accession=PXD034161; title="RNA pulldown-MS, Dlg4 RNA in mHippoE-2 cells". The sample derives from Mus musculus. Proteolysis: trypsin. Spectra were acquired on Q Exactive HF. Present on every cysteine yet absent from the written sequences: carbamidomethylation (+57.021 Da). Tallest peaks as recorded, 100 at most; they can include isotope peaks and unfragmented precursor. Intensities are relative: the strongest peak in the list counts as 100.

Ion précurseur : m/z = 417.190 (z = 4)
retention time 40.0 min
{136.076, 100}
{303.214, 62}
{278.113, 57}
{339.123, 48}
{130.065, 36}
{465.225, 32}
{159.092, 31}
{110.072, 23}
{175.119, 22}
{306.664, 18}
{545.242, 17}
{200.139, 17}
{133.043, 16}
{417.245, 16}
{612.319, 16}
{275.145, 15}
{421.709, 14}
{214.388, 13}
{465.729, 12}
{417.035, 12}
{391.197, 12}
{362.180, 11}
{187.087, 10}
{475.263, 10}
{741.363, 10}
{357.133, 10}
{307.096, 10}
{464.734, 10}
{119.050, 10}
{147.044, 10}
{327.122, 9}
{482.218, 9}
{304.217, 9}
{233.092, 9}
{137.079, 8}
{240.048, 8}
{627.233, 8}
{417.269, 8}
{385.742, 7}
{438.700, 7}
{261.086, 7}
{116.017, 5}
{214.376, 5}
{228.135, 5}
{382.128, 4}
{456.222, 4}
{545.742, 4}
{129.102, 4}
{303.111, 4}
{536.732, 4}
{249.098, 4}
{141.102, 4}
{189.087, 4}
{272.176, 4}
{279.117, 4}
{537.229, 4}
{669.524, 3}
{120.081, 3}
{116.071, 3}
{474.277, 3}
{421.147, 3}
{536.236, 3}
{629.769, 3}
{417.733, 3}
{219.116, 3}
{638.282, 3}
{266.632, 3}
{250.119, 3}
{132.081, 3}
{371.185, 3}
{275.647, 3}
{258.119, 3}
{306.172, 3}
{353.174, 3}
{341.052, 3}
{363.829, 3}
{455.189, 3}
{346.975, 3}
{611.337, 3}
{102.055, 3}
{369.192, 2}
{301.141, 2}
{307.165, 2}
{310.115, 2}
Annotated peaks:
y1: 175.119
y2: 303.214
y4: 475.263
y4+++: 159.092
y5: 612.319
y5++: 306.664
y6: 741.363
y6++: 371.185
y7++: 421.709
y8++: 465.225
y9++: 545.242
y9+++: 363.829
y10++: 638.282
b2: 278.113
b3: 391.197
y6-H2O++: 362.180
y8-H2O++: 456.222
y9-H2O++: 536.236
y9-NH3++: 536.732
y10-NH3++: 629.769
b2-NH3: 261.086
a2: 250.119
internal ST: 189.087
internal NI-CO: 200.139
internal NI: 228.135
internal HGN(+0.98): 310.115
internal STEH: 455.189
immonium E: 102.055
immonium H: 110.072
immonium C(cam): 133.043
immonium Y: 136.076
immonium Y iso1: 137.079
b2 iso1: 279.117
y2 iso1: 304.217
y5++ iso1: 307.165
y8++ iso1: 465.729
y9-NH3++ iso1: 537.229
y9++ iso1: 545.742
Best match: YNIWCSTEHGN(+0.98)KR
Match probability: 0.99
Alternatives: none close
Modified residues: deamidation on N11
Formula: C71H104N22O23S
Intensity explained: 61%
Backbone bonds with an ion: 10 of 12
Protein: YTH domain-containing family protein 2 (Ythdf2, Q91YT7)
Observed mass: 1664.731 Da
Residues whose order the peaks leave open: Y1-N2, G10-N11